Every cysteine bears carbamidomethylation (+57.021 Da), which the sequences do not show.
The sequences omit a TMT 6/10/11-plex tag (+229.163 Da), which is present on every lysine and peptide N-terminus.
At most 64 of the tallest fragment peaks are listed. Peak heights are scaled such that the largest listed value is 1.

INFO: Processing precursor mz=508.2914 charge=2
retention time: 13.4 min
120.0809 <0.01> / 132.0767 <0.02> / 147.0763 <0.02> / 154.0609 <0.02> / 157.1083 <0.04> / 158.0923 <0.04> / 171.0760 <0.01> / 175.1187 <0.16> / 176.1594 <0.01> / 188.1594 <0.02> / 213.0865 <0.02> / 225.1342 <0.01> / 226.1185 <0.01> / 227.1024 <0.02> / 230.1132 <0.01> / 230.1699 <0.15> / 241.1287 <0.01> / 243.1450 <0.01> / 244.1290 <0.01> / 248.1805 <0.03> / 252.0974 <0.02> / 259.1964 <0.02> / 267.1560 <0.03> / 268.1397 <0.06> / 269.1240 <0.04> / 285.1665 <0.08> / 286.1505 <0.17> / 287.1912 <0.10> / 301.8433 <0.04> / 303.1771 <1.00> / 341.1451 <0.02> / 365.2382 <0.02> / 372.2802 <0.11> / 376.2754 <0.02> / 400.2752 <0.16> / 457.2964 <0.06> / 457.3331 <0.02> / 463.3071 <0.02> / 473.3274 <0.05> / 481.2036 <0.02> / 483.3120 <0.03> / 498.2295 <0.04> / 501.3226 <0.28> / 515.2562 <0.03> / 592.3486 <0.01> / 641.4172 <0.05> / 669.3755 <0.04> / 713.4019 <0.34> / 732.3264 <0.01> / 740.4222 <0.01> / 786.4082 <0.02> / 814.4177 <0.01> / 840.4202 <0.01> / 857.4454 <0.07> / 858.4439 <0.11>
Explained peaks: y1 = 175.1187, y2 = 303.1771, y4 = 515.2562, b1 = 287.1912, b2 = 400.2752, b3 = 501.3226, b5 = 713.4019, y1-H2O = 157.1083, y1-NH3 = 158.0923, y2-H2O = 285.1665, y2-NH3 = 286.1505, y4-NH3 = 498.2295, b3-H2O = 483.3120, a1 = 259.1964, a2 = 372.2802, a3 = 473.3274, internal PD = 213.0865, internal PDQ = 341.1451, intact tag = 230.1699
Candidate: GLTPDQR [probable, 95%]
Modifications: only the fixed ones
Calculated mass: 1014.5661 Da
Precursor error: +2.1 ppm
Bonds covered: 5 of 6
Neutral mass: 1014.568 Da
Residues the ladder does not order: P4-D5

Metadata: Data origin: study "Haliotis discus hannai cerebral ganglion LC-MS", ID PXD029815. Sample: Haliotis discus hannai. Conditions of this sample: run type: fraction series; material: cerebral ganglion; time of day: 00:00 (group D) and 12:00 (group L) mixed in TMT set. Proteins were subjected to digestion with trypsin. How were the spectra acquired? On LTQ FT, using HCD.